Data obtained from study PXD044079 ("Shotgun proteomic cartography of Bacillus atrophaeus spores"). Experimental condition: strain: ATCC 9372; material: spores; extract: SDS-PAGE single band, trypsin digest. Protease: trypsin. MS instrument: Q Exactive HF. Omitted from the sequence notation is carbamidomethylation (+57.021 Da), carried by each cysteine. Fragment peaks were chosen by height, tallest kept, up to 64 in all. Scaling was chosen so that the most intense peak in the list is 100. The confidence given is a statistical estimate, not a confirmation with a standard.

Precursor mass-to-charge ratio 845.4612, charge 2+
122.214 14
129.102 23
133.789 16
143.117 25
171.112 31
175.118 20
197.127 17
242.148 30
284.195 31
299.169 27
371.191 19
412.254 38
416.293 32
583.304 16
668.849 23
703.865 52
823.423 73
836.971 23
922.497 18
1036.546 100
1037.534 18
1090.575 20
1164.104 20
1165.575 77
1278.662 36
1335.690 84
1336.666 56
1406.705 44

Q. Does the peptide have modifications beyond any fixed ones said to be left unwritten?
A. No, nothing to report.

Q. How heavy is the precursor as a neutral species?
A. First m/z − 1.00728, then × 2: 1688.908 Da.

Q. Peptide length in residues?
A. The peptide is 15 residues long.

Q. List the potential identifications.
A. IGIAGLENVYEDKLR - confident, 99%

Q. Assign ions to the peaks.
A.
ion	m/z
a2	143.117
b2	171.112
y1	175.118
internal GIA	242.148
b3	284.195
internal GIAG	299.169
internal AGLE	371.191
b5	412.254
y3	416.293
y9(2+)	583.304
y12(2+)	703.865
y6	823.423
y7	922.497
y8	1036.546
y9	1165.575
y10	1278.662
y11	1335.690
y12	1406.705

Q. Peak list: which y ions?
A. y1, y3, y6, y7, y8, y9, y10, y11 and y12.

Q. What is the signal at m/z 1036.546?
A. Peak m/z 1036.546 -> y8: the last 8 residues (NVYEDKLR), charge 1+.